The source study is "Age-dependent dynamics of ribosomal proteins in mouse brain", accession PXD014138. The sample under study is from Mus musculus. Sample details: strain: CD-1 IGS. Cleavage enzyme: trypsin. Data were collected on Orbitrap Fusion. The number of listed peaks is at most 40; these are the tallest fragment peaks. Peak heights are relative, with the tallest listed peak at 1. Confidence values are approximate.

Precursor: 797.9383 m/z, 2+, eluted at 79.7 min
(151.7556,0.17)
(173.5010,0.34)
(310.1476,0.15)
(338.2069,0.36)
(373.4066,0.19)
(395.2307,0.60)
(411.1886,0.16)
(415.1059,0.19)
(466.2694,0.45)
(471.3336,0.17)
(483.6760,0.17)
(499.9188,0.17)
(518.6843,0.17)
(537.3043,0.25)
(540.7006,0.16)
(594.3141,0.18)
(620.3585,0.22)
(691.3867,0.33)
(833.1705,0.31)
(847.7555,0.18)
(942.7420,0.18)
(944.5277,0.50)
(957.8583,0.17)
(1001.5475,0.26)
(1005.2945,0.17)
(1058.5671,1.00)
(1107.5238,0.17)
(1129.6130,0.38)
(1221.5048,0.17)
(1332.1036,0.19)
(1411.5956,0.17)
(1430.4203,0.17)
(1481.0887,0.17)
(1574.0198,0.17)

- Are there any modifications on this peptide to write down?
  Yes. Present: cyclisation to pyroglutamate on the N-terminus.

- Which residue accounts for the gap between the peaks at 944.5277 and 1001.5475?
  The separation is 57.0198, consistent with glycine (G) at residue mass 57.0215.

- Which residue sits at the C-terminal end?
  R, arginine.

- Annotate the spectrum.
  620.3585 -> y5, 691.3867 -> y6 +A, 944.5277 -> y9 +PGV, 1001.5475 -> y10 +G, 1058.5671 -> y11 +G, 1129.6130 -> y12 +A, 338.2069 -> b3 +(pyro)-QLL, 395.2307 -> b4 +G, 466.2694 -> b5 +A, 537.3043 -> b6 +A, 594.3141 -> b7 +G

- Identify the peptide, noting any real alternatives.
  (pyro)-QLLGAAGGPGVAFVQAR 0.99

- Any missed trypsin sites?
  Zero missed sites.

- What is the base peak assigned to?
  That peak, m/z 1058.5671, is y11: the last 11 residues (GGPGVAFVQAR), charge 1+.

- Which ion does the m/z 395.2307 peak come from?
  m/z 395.2307 is labelled b4, which refers to the first 4 residues (QLLG), charge 1+.

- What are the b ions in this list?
  b3, b4, b5, b6 and b7.